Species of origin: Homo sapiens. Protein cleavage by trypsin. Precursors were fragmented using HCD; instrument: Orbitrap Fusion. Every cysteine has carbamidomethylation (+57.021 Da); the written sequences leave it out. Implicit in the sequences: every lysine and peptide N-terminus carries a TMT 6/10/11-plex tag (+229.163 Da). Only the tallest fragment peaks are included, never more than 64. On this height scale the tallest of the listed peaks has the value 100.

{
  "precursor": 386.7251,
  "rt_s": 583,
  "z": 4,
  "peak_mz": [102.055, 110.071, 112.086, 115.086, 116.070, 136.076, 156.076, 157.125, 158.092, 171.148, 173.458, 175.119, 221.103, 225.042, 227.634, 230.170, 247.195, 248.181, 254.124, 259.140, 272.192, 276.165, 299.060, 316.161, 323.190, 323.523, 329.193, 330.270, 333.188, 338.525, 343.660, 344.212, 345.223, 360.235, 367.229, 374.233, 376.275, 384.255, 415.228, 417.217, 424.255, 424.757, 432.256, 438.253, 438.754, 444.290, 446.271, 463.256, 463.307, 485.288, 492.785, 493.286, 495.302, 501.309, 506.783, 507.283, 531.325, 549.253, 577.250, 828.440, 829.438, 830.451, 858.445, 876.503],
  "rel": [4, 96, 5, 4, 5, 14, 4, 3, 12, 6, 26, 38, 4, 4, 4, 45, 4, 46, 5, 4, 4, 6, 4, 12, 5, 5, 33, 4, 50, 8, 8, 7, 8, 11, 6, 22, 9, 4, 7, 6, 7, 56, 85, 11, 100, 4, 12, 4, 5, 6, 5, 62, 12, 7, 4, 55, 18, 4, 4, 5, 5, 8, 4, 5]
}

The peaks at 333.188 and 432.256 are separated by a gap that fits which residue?
The gap equals 99.068 and corresponds to valine (V), which has a residue mass of 99.068.

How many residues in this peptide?
A total of 9 residues.

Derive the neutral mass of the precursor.
1542.871 Da = 4 × (m/z − 1.00728).

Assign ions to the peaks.
y1 +R	175.119
y2 +T	276.165
y3 +G	333.188
y4 +V	432.256
y5 +V	531.325
b2++ +CK	374.233
b3 +E	876.503
b3++	438.754
b4++ +H	507.283
b4+++	338.525
y1-NH3	158.092
y2-NH3	259.140
y3-NH3	316.161
y4-NH3	415.228
imm E	102.055
imm H	110.071
imm R-NH3	112.086
cleaved tag	230.170

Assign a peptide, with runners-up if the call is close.
CKEHVVGTR 0.99

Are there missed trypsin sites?
1: after K2.

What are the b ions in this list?
b2, b3 and b4.

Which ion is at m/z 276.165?
Assignment for m/z 276.165: y2, i.e. the last 2 residues (TR), charge 1+.